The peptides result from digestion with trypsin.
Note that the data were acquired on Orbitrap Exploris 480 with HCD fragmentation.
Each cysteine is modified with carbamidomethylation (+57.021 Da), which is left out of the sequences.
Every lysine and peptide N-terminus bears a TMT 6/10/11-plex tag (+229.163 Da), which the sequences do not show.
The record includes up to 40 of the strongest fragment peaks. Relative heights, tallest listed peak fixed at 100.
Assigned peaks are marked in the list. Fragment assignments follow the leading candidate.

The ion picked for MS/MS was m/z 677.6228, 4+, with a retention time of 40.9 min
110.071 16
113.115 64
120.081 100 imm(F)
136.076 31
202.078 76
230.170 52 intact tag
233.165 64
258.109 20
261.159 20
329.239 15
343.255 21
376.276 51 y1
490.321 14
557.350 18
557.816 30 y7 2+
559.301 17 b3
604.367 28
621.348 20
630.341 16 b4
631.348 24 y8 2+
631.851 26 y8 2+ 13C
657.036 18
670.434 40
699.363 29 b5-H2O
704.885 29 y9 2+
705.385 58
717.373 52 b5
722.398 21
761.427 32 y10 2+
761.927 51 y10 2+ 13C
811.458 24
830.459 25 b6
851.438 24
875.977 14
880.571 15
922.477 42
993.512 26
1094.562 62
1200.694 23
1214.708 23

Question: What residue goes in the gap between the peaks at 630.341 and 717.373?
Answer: The gap equals 87.032 and corresponds to serine (S), which has a residue mass of 87.032.

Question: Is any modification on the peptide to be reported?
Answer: No modifications to list.

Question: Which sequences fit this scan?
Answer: {"TNNASIQEVLFFPQMRPEK": 0.99}